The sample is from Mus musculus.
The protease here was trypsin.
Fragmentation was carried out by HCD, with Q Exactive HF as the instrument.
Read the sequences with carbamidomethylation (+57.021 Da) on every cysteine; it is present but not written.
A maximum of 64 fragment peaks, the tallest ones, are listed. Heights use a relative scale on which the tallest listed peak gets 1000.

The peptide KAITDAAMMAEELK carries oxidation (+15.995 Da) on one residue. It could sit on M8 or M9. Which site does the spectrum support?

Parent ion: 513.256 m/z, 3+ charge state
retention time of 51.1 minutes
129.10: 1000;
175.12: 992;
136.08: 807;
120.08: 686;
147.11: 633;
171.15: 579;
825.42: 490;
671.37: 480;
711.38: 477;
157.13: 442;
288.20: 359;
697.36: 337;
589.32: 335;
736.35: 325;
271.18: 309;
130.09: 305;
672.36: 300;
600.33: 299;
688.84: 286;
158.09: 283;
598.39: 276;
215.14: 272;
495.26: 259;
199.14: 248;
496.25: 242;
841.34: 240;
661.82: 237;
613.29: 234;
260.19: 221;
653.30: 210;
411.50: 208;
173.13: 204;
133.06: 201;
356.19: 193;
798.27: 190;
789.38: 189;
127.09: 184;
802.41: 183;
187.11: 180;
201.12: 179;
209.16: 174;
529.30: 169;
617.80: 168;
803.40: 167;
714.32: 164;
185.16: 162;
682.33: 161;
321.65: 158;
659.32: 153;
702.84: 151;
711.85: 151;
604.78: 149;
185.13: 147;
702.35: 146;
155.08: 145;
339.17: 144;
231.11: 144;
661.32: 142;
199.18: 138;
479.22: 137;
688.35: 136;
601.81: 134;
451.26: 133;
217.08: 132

Looking at y6 at 736.35 and b8 at 802.41, the match is with M9, not with M8. M9 is the site: KAITDAAMM[+15.9949]AEELK.

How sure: 98%
Annotated peaks: y1 (147.11); y2 (260.19); y5 (589.32); y6 (736.35); b5 (529.30); b6 (600.33); b7 (671.37); b8 (802.41); y1-H2O (129.10); y1-NH3 (130.09); y6-CH4SO (672.36)